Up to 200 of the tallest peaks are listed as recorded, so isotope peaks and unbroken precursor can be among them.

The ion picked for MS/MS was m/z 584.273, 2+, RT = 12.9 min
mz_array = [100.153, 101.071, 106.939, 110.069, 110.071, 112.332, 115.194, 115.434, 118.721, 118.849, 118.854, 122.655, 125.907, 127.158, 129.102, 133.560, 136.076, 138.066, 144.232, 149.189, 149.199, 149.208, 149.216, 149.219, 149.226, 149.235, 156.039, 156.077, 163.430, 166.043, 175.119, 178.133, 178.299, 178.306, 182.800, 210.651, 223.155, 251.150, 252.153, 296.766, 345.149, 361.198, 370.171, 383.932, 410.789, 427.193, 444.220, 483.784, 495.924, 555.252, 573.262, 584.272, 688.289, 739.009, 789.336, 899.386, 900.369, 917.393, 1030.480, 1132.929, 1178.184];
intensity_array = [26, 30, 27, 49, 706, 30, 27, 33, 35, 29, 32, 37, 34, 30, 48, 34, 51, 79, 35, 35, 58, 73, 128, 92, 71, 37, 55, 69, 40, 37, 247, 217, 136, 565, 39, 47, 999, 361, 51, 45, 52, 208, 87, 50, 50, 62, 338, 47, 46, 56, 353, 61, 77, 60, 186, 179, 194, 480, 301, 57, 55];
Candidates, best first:
1) HIQTDEGPDR, probability 99%
Theoretical neutral mass: 1166.5316 Da
Bonds covered: 7 of 9
Protein match: Uncharacterized protein (O3P69_006335, A0AAW0U1Y2)
Location: 31-40
Observed mass: 1166.531 Da
Cleavage: one end was not made by the enzyme
Assignments: 223.16 a2, 110.07 imm(H), 917.39 y8, 251.15 b2, 573.26 y5, 444.22 y4, 1030.48 y9, 175.12 y1, 361.20 b3-H2O, 900.37 y8-NH3, 789.34 y7, 899.39 y8-H2O, 370.17 y3-NH3, 688.29 y6, 427.19 y4-NH3, 584.27 precursor++, 555.25 y5-H2O, 252.15 b2 isotope, 101.07 imm(Q)

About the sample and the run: Derived from Scylla paramamosain. Proteins were digested with trypsin. Fragmentation by HCD; spectra measured on Orbitrap Fusion Lumos.